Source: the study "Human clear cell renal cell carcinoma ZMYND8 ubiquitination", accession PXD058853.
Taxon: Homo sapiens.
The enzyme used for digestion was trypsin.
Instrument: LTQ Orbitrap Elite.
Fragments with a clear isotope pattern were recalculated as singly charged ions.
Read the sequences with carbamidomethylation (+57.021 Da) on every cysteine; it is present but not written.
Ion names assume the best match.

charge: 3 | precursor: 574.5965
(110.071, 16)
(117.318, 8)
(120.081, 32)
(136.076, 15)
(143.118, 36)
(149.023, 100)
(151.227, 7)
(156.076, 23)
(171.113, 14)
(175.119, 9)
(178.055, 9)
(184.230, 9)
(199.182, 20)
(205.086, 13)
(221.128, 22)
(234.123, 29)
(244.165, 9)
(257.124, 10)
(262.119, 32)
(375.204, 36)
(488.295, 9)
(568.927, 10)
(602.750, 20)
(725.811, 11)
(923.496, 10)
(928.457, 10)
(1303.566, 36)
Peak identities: Imm-H (110.071), Imm-F (120.081), Imm-Y (136.076), a2 (143.118), y1 (156.076), b2 (171.113), a3 (244.165), y2 (257.124), parent-NH3+++ (568.927), y9++ (602.750), y11++ (725.811), y10 (1303.566)
Best candidate: GLTFVSVHDCYWTH
P(correct): 90%
Modifications: only the fixed ones
Elemental formula: C79H108N20O22S
Matched intensity: 42%
Bonds covered: 6 of 13
Observed mass: 1720.768 Da
Specificity: one end was not made by the enzyme